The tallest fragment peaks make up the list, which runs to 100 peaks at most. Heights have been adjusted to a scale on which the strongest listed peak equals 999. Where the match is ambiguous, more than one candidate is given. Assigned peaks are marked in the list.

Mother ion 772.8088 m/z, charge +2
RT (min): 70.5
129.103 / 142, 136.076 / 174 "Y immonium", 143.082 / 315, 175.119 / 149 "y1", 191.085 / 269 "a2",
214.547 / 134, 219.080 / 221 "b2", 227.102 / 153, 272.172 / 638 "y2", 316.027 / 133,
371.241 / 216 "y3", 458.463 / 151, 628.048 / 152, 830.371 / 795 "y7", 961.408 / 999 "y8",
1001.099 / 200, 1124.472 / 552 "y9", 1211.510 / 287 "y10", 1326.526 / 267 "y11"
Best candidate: SMDSYMNDDDVPR
Match probability: 99%
Other contenders: n/a
PTMs: none; Chemical formula: C61H93N17O26S2; Precursor error: +7.2 ppm; Matched intensity: 77%; Bond coverage: 8 of 12

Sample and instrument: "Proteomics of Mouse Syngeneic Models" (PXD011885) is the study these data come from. The biological source of the sample is Mus musculus. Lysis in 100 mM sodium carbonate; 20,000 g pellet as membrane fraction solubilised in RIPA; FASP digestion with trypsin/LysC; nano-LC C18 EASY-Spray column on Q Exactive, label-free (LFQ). Experimental condition: strain: A20; tumor type: B cell lymphoma; extract: membrane-enriched fraction. The digest was prepared with trypsin. Instrument used: Q Exactive. Fragmentation used: HCD.